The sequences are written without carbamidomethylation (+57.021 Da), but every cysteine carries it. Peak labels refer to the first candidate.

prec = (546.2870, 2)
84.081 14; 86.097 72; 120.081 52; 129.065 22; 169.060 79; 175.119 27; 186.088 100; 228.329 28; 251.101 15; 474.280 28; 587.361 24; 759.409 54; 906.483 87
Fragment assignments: 175.119 y1 +R, 474.280 y3 +WL, 587.361 y4 +I, 759.409 y6 +GD, 906.483 y7 +F, 186.088 b2 +GQ, 169.060 b2-NH3, 86.097 imm L/I, 120.081 imm F
Best hit: GQFGDIWLR (almost certain)
Mods: none
Chemical formula: C51H74N14O13
Error: +3.2 ppm
Intensity explained: 87%
Bond coverage: 5 of 8
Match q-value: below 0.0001
Observed mass: 1090.559 Da
Residues whose order the peaks leave open: G1-Q2, G4-D5, W7-L8

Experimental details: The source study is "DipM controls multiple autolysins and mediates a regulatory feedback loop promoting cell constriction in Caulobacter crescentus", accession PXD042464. Sampled organism(s): Caulobacter vibrioides. The sample: strain: NA1000 derivative; material: cells; extract: anti-FLAG co-immunoprecipitation after formaldehyde crosslinking. Protein cleavage by trypsin. Instrument = Q Exactive Plus; fragmentation = HCD.